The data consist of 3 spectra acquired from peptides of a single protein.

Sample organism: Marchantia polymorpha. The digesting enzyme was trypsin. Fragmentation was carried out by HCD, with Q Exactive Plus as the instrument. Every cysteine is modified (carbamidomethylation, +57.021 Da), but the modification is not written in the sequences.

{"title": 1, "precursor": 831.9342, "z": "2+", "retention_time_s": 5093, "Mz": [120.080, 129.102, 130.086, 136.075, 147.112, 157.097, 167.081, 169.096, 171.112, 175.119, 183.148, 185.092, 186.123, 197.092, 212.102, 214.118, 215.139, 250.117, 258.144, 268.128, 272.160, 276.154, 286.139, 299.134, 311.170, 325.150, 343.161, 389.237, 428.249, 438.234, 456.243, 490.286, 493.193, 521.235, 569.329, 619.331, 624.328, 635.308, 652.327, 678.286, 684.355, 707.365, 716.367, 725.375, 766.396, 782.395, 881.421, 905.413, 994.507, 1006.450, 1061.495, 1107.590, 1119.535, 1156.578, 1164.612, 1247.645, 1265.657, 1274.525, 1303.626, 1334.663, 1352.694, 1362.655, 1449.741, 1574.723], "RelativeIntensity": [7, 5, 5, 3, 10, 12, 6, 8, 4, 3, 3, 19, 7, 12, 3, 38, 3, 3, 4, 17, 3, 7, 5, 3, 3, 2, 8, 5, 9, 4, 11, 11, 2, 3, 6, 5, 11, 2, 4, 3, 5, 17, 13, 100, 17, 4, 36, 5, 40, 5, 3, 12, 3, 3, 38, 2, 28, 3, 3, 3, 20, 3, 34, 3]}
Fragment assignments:
* 147.112 = y1 +K
* 276.154 = y2 +E
* 389.237 = y3 +L
* 490.286 = y4 +T
* 619.331 = y5 +E
* 766.396 = y6 +F
* 881.421 = y7 +D
* 994.507 = y8 +I
* 1107.590 = y9 +L
* 1164.612 = y10 +G
* 1265.657 = y11 +T
* 1352.694 = y12 +S
* 1449.741 = y13 +P
* 725.375 = y13++
* 782.395 = y14++ +N
* 214.118 = b2 +VN
* 311.170 = b3 +P
* 129.102 = y1-H2O
* 130.086 = y1-NH3
* 258.144 = y2-H2O
* 1247.645 = y11-H2O
* 624.328 = y11-H2O++
* 716.367 = y13-H2O++
* 197.092 = b2-NH3
* 652.327 = b7-NH3
* 186.123 = a2
* 157.097 = internal-PS-CO
* 167.081 = internal-PS-H2O
* 171.112 = internal-GL
* 185.092 = internal-PS
* 212.102 = internal-NP
* 215.139 = internal-TL
* 268.128 = internal-PST-H2O
* 272.160 = internal-TGL
* 286.139 = internal-PST
* 299.134 = internal-NPS
* 343.161 = internal-PSTG
* 456.243 = internal-PSTGL
* 493.193 = internal-DFET
* 569.329 = internal-PSTGLI
* 120.080 = immonium F
Possible sequences:
- VNPSTGLIDFETLEK, very strong

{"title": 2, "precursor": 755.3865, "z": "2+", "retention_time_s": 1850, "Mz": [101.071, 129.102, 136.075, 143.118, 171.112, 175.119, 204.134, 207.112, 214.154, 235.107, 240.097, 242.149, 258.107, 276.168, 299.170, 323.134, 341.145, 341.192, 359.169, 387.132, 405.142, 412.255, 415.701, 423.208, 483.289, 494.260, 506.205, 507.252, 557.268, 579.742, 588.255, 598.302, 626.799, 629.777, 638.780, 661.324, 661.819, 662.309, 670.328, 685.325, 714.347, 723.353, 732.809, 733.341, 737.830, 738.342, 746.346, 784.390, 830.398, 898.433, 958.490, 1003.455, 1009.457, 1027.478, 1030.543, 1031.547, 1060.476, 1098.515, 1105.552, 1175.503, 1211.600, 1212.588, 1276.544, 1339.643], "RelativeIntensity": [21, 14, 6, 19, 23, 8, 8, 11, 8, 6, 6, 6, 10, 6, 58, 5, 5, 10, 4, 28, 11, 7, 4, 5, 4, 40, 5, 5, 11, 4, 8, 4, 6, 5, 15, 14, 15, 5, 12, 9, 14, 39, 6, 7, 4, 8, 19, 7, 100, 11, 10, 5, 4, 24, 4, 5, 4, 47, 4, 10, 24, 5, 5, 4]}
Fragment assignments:
* 204.134 = y2 +GK
* 341.192 = y3 +H
* 557.268 = y5 +SE
* 685.325 = y6 +Q
* 784.390 = y7 +V
* 898.433 = y8 +N
* 1027.478 = y9 +E
* 1098.515 = y10 +A
* 1211.600 = y11 +I
* 1339.643 = y12 +Q
* 670.328 = y12++
* 171.112 = b2 +AV
* 299.170 = b3 +Q
* 412.255 = b4 +I
* 483.289 = b5 +A
* 129.102 = y1-H2O
* 1009.457 = y9-H2O
* 661.324 = y12-H2O++
* 661.819 = y12-NH3++
* 143.118 = a2
* 101.071 = immonium Q
Possible sequences:
- AVQIAENVQSEHGK, very strong
Probable co-eluting peptide: EQM(ox)FKPPEGTSSR (2+), giving y1 175.119, b2 258.107, b3 405.142, y5 507.252, y7 733.341, y8 830.398, y9 958.490, b8 1003.455, b9 1060.476

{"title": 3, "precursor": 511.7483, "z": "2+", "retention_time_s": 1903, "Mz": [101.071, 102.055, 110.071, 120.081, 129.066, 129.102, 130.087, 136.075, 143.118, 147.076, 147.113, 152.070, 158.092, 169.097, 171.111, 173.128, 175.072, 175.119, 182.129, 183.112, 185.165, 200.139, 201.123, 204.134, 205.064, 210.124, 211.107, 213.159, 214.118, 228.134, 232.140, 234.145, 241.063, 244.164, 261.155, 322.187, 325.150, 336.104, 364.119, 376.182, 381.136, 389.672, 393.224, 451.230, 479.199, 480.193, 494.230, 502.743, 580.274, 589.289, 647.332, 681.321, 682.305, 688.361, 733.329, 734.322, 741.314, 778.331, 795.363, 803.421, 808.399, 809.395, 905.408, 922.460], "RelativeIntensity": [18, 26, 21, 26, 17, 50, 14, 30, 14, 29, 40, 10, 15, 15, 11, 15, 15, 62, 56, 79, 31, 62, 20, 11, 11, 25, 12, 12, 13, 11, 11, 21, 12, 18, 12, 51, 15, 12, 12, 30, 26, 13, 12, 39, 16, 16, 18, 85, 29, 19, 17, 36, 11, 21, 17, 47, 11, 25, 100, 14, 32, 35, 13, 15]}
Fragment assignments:
* 175.119 = y1 +R
* 322.187 = y2 +F
* 451.230 = y3 +E
* 580.274 = y4 +E
* 681.321 = y5 +T
* 795.363 = y6 +N
* 228.134 = b2 +QV
* 158.092 = y1-NH3
* 778.331 = y6-NH3
* 389.672 = y6-NH3++
* 210.124 = b2-H2O
* 211.107 = b2-NH3
* 325.150 = b3-NH3
* 101.071 = a1
* 200.139 = a2
* 502.743 = p-H2O++
* 102.055 = immonium E
* 120.081 = immonium F
Possible sequences:
- QVNTEEFR, very strong

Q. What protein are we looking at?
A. Serine hydroxymethyltransferase (AXG93_1962s1250, A0A176WDF2).

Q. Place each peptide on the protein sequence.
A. VNPSTGLIDFETLEK (396-410), QVNTEEFR (548-555), AVQIAENVQSEHGK (658-671).

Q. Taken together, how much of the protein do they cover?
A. 37 of 714 residues covered (5%).